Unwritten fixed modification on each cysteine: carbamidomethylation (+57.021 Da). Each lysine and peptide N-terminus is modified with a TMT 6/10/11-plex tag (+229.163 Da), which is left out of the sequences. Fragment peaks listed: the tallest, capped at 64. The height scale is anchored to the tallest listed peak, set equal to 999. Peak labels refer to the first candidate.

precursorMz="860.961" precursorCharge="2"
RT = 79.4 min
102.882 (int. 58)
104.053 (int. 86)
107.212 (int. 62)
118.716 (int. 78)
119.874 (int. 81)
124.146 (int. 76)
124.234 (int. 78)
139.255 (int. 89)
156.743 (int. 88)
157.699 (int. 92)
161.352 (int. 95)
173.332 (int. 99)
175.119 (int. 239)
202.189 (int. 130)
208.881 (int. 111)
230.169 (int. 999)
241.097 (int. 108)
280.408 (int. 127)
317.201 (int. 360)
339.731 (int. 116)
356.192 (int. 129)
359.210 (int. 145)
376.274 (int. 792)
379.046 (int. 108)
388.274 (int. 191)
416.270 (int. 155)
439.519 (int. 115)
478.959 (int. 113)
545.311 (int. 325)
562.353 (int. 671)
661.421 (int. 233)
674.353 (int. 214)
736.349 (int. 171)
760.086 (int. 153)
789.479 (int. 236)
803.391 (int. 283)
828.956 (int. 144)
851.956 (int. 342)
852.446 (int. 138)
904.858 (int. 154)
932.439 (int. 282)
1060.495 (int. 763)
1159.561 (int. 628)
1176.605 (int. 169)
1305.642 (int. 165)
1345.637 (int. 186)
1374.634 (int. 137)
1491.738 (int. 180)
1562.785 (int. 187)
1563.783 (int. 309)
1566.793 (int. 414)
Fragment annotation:
230.17 → intact tag
317.20 → b1
376.27 → y1
388.27 → a2
416.27 → b2
545.31 → b3
562.35 → y2
661.42 → y3
674.35 → b4
789.48 → y4
803.39 → b5
851.96 → precursor-H2O(2+)
852.45 → precursor-NH3(2+)
932.44 → b6
1060.50 → b7
1159.56 → b8
1176.61 → y7
1305.64 → y8
1345.64 → b9
Ranking:
1) SVEEEEQVWK [0.99]
Mods: only the fixed ones
Formula: C71[13C]8H123N15[15N]2O25
Theoretical neutral mass: 1719.9085 Da
Bond coverage: 9 of 9
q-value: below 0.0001
Observed mass: 1719.907 Da

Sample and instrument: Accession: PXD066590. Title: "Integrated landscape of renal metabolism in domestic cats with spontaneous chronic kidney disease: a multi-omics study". The sample under study is from Felis catus. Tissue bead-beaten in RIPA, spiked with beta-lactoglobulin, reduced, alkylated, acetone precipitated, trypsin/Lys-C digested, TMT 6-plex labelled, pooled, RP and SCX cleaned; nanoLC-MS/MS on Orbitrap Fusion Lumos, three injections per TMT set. The sample: material: kidney cortex. Digestion enzyme: trypsin. The mass spectrometer was Orbitrap Fusion Lumos.